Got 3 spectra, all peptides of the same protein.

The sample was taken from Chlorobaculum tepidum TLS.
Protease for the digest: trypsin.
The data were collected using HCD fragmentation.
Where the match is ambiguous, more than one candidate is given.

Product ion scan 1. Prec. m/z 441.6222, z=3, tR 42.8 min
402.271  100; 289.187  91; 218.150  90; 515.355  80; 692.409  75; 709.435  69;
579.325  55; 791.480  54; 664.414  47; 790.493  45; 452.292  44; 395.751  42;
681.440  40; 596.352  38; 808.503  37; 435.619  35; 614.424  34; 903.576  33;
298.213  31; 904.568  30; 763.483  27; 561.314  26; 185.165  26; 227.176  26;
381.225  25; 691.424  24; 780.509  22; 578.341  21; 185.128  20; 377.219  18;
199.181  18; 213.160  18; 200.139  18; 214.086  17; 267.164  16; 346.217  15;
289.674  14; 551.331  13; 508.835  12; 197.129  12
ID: QIRPTLVILAAK
ID confidence: very strong
Lower-ranked matches: none found
Assigned peaks: int(LA) (185.128), int(LV-CO) (185.165), int(IL-CO) (199.181), y2-H2O (200.139), int(LV) (213.160), y2 (218.150), int(IL) (227.176), y3 (289.187), b5-H2O++ (289.674), int(ILA) (298.213), b6-H2O++ (346.217), b3-NH3 (381.225), b7-H2O++ (395.751), y4 (402.271), parent-H2O+++ (435.619), b8-H2O++ (452.292), b9-H2O++ (508.835), y5 (515.355), b5-H2O (578.341), b5-NH3 (579.325), b5 (596.352), y6 (614.424), a6 (681.440), b6-H2O (691.424), b6-NH3 (692.409), b6 (709.435), a7 (780.509), b7-H2O (790.493), b7-NH3 (791.480), b7 (808.503), b8-H2O (903.576), b8-NH3 (904.568)

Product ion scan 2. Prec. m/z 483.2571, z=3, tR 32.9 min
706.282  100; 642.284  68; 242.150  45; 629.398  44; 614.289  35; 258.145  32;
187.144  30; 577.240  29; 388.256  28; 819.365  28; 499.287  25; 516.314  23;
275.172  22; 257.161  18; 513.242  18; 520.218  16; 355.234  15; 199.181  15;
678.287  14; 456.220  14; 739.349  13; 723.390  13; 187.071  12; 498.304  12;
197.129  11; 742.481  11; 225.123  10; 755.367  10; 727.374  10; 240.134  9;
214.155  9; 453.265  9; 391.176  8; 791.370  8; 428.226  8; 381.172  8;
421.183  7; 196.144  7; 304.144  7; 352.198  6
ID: RM[Oxidation]SEGEILQIQK
ID confidence: very strong
Lower-ranked matches: none found
Assigned peaks: int(EG) (187.071), int(LQ-CO) (214.155), int(LQ) (242.150), y2-H2O (257.161), y2-NH3 (258.145), y2 (275.172), b2 (304.144), int(ILQ) (355.234), y3 (388.256), b3 (391.176), b4-CH4SO (456.220), y4-H2O (498.304), y4-NH3 (499.287), b5-CH4SO (513.242), y4 (516.314), b4 (520.218), b5 (577.240), y5 (629.398), b6-CH4SO (642.284), a6 (678.287), b6 (706.282), y6 (742.481), b7-CH4SO (755.367), a7 (791.370), b7 (819.365)

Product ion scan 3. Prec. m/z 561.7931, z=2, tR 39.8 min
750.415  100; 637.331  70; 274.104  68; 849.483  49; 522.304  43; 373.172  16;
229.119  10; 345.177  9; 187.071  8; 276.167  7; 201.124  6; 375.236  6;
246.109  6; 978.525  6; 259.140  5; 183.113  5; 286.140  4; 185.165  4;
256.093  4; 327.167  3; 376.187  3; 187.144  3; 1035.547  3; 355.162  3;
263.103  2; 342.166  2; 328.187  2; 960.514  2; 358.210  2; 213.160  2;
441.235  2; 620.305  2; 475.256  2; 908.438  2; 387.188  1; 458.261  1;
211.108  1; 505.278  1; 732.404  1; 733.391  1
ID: SGEVIDFVTR
ID confidence: very strong
Lower-ranked matches: none found
Assigned peaks: int(VT-H2O) (183.113), int(VI-CO) (185.165), int(GE) (187.071), int(VT) (201.124), int(EV-H2O) (211.108), int(VI) (213.160), int(EV) (229.119), a3 (246.109), b3-H2O (256.093), y2-NH3 (259.140), int(DF) (263.103), b3 (274.104), y2 (276.167), int(GEV) (286.140), int(VID) (328.187), a4 (345.177), b4-H2O (355.162), y3-NH3 (358.210), b4 (373.172), y3 (375.236), int(IDF) (376.187), int(VIDF) (475.256), y4-NH3 (505.278), y4 (522.304), y5-NH3 (620.305), y5 (637.331), y6-H2O (732.404), y6-NH3 (733.391), y6 (750.415), y7 (849.483), y8-H2O (960.514), y8 (978.525), y9 (1035.547)

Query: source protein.
Polyprenyl synthetase (CT1206, Q8KD49).

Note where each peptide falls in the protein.
QIRPTLVILAAK (46-57), RMSEGEILQIQK (141-152), SGEVIDFVTR (269-278).

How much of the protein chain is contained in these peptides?
34 of 324 amino acid residues (10%).